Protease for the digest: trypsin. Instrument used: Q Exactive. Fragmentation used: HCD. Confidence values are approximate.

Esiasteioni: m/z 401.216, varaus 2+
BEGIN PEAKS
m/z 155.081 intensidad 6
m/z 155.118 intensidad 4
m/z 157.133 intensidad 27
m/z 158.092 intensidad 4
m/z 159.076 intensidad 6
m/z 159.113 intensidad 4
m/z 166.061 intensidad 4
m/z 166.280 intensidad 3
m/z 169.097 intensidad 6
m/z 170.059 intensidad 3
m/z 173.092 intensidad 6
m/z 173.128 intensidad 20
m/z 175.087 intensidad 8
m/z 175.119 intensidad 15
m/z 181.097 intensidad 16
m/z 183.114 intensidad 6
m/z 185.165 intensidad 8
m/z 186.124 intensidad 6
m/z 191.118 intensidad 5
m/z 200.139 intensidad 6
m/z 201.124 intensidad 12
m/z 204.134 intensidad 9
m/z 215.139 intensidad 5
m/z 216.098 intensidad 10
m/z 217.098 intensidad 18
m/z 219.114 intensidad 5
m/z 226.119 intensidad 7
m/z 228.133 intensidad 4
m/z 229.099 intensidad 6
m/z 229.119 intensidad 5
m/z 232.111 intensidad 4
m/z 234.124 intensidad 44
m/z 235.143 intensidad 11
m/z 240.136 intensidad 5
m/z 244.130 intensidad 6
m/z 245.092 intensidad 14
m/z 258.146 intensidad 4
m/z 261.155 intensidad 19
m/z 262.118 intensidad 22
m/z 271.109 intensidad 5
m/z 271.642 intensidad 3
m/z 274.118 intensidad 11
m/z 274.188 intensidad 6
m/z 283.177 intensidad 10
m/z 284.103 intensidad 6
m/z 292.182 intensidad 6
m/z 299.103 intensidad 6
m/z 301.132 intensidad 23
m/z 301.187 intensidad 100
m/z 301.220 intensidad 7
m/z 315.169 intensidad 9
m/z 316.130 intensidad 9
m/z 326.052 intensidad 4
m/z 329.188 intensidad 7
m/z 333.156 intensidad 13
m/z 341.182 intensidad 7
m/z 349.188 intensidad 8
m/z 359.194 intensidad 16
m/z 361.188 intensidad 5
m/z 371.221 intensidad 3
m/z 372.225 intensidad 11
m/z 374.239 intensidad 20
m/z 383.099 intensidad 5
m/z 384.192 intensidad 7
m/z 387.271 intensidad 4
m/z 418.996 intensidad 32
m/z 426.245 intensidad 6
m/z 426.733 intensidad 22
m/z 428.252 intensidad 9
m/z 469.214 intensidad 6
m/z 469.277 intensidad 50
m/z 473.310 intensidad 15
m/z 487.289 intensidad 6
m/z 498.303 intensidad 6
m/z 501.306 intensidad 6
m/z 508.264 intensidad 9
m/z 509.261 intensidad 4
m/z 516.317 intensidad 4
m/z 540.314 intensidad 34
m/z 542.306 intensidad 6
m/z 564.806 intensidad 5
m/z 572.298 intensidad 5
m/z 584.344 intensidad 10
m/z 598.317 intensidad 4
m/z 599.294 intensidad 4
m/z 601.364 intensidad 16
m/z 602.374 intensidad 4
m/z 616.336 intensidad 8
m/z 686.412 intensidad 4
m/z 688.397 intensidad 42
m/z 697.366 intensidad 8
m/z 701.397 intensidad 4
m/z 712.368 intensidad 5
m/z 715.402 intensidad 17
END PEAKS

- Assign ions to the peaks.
  m/z 204.134: y_2 +GK
m/z 301.187: y_3 +P
m/z 372.225: y_4 +A
m/z 469.277: y_5 +P
m/z 235.143: y_5(2+)
m/z 540.314: y_6 +A
m/z 262.118: b_2 +NF
m/z 333.156: b_3 +A
m/z 186.124: y_2-18
m/z 283.177: y_3-18
m/z 245.092: b_2-17
m/z 316.130: b_3-17
m/z 234.124: a_2
m/z 226.119: int. APG
m/z 240.136: int. APA

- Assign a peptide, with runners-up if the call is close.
  NFAPAPGK [0.99]

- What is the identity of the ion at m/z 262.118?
  m/z 262.118 represents b_2, namely the first 2 residues (NF), charge 1+.